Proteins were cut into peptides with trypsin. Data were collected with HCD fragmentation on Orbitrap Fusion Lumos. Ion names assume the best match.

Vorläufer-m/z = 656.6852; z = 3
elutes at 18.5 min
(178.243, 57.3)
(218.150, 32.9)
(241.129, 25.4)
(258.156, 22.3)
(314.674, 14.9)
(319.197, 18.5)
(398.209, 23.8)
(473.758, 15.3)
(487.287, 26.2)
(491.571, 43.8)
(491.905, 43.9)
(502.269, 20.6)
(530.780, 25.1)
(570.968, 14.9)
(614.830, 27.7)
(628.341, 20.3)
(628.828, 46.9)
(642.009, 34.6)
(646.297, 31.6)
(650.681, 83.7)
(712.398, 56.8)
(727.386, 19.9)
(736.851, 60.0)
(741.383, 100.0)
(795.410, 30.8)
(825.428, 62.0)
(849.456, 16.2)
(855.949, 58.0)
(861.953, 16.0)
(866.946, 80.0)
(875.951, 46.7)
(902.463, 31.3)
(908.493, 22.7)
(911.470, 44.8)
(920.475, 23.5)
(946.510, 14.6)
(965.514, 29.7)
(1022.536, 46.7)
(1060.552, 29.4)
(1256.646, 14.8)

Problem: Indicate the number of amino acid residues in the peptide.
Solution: Residue count: 21.

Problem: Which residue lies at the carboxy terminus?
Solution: K (lysine).

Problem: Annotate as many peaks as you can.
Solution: 218.150 y2+, 241.129 b2-NH3+, 258.156 b2+, 319.197 y3+, 398.209 b8++, 473.758 y10++, 487.287 y5+, 502.269 y11++, 530.780 y12++, 570.968 y19+++, 628.828 b13++, 650.681 precursor-H2O+++, 712.398 y8+, 741.383 b16++, 795.410 b8+, 825.428 b18++, 849.456 y9+, 855.949 y19++, 866.946 b19-H2O++, 875.951 b19++, 902.463 b20-H2O++, 908.493 b9+, 911.470 b20++, 946.510 y10+, 965.514 b10+, 1022.536 b11+, 1060.552 y12+, 1256.646 b13+

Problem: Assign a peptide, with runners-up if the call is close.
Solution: TRPGSPQALGGPHGPAPATAK, firm